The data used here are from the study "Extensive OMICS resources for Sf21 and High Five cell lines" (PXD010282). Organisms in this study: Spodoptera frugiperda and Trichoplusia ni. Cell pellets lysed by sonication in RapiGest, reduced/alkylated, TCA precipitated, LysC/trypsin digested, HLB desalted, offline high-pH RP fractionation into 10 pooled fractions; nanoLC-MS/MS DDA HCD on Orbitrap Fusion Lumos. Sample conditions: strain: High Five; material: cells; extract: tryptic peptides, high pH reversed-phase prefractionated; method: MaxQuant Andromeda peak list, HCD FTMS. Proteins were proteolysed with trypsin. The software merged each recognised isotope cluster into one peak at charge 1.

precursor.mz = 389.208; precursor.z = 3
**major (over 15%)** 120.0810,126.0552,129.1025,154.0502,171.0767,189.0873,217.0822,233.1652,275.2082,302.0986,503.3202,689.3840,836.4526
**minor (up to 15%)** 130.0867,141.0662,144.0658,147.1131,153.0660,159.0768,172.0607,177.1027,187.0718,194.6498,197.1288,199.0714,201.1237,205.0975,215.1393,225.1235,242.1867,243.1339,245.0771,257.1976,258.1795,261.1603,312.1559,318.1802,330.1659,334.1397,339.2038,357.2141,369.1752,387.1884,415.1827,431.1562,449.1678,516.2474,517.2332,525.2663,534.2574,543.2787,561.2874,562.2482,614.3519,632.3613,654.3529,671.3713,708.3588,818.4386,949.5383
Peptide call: SELFGEDLKK
Est. probability: 0.99
Other candidates: none in contention
Modified residues: none; Elemental formula: C52H84N12O18; Intensity explained: 85%; Bonds covered: 8 of 9; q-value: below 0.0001; Species: Trichoplusia ni; Observed mass: 1164.602 Da
Fragment annotation:
147.1131  y1 +K
275.2082  y2 +K
194.6498  y3^2 +L
503.3202  y4 +D
632.3613  y5 +E
689.3840  y6 +G
836.4526  y7 +F
949.5383  y8 +L
217.0822  b2 +SE
330.1659  b3 +L
534.2574  b5 +FG
129.1025  y1-18
130.0867  y1-17
257.1976  y2-18
258.1795  y2-17
614.3519  y5-18
671.3713  y6-18
818.4386  y7-18
199.0714  b2-18
312.1559  b3-18
516.2474  b5-18
189.0873  a2
159.0768  int. GE-28
177.1027  int. FG-28
187.0718  int. GE
205.0975  int. FG
215.1393  int. EL-28
225.1235  int. EL-18
233.1652  int. LF-28
242.1867  int. LK
243.1339  int. EL
245.0771  int. ED
261.1603  int. LF
302.0986  int. GED
318.1802  int. LFG
334.1397  int. FGE
357.2141  int. DLK
415.1827  int. GEDL
449.1678  int. FGED
120.0810  imm F